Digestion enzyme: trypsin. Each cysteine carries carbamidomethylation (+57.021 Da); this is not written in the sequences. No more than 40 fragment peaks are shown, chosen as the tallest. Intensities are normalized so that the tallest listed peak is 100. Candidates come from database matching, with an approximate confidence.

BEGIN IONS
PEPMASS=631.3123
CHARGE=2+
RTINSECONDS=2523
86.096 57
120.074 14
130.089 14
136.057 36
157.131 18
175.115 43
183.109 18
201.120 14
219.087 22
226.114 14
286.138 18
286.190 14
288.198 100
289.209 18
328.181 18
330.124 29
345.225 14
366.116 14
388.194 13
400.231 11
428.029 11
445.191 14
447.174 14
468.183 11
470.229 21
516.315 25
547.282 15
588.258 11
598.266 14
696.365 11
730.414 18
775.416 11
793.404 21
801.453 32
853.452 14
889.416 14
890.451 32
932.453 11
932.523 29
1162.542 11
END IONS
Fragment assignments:
immonium L/I: 86.096
y1: 175.115
AVD internal: 286.138
VDL internal: 328.181
b3: 330.124
y4: 516.315
y6: 730.414
y7: 801.453
y8: 932.453
y10: 1162.542
First choice: VDDMAVDLVER
Match probability: 0.99
Chemical formula: C52H88N14O20S | Calculated monoisotopic mass: 1260.6020 Da | Bond coverage: 6 of 10 | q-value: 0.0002 | Precursor neutral mass: 1260.610 Da | Residues the ladder does not order: V6-D7, L8-E10